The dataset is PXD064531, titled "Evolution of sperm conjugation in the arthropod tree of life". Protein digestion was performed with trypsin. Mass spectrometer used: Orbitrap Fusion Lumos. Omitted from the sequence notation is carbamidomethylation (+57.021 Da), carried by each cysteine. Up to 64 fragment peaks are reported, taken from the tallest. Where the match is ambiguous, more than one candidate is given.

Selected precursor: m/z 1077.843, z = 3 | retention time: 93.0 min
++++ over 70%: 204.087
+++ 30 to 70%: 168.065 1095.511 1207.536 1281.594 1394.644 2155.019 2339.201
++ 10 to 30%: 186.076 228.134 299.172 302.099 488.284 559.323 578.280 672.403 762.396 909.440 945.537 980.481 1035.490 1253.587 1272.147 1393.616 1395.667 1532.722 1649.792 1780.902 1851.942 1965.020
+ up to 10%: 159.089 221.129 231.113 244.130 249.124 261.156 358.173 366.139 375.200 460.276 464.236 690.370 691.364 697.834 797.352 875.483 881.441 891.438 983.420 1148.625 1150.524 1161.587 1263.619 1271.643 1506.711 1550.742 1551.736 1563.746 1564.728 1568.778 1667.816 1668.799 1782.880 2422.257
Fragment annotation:
ion	m/z
y2	261.156
y3	375.200
y4	488.284
y5	559.323
y6	672.403
y9	945.537
b2	228.134
b3	299.172
b9	909.440
b10	980.481
b11	1095.511
b12	1281.594
b13++	697.834
b16	1667.816
b17	1780.902
b18	1851.942
b19	1965.020
y2-NH3	244.130
y3-NH3	358.173
b9-H2O	891.438
b15-H2O	1550.742
b15-NH3	1551.736
b16-H2O	1649.792
a12	1253.587
HexNAc-2H2O oxonium	168.065
HexNAc-H2O oxonium	186.076
HexNAc oxonium	204.087
HexHexNAc oxonium	366.139
Y1++	1271.643
Y0	2339.201
Imm-W	159.089
Y1++ M+1	1272.147
Match: LNALGESSHADWISSVLALNN[+892.3172]K - 90%
Modified residues: an N-glycan of composition HexNAc2Hex3 on N21 | Formula: C136H219N31O59 | Calculated monoisotopic mass: 3230.5089 Da | Intensity explained: 62% | Observed mass: 3230.507 Da